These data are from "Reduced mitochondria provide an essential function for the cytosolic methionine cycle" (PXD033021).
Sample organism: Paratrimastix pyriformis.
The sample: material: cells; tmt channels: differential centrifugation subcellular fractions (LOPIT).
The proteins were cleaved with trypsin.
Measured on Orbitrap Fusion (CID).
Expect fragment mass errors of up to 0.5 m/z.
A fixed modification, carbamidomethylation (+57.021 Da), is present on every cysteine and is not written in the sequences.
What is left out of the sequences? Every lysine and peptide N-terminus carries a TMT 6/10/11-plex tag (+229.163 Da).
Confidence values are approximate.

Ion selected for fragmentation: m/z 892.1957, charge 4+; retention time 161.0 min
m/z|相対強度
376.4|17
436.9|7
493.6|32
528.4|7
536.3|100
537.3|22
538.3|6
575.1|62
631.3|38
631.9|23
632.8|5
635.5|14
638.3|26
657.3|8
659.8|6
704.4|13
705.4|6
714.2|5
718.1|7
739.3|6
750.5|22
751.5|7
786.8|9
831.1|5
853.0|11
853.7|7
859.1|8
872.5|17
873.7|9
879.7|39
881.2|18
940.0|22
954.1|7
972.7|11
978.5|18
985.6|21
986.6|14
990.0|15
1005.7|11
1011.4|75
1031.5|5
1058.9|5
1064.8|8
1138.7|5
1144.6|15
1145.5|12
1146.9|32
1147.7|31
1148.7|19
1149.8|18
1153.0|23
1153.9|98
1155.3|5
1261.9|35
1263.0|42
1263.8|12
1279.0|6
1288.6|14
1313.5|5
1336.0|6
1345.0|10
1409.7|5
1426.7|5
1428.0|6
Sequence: VFDLPAIYIPTEAENDNCPNAIEDVCK, probability 99%
Mods: only the fixed ones | Formula: C151[13C]8H247N35[15N]2O51S2 | Monoisotopic mass: 3564.7522 Da | Bond coverage: 13 of 26 | Protein match: G domain-containing protein (PAPYR_382, A0ABQ8UYD6) | Protein's organism: Paratrimastix pyriformis
Interpreted peaks: y1 +K 376.4, y2 +C 536.3, y3 +V 635.5, y4 +D 750.5, y5 +E 879.7, y10++ 718.1, y14++ 954.1, y18++ 1153.0, b4 704.4, b6 +PA 872.5, b7 +I 985.6, b7++ 493.6, b8++ +Y 575.1, b9 +I 1261.9, b18++ 1146.9, y2 M+1 537.3, b4 M+1 705.4, y4 M+1 751.5, b6 M+1 873.7, b7 M+1 986.6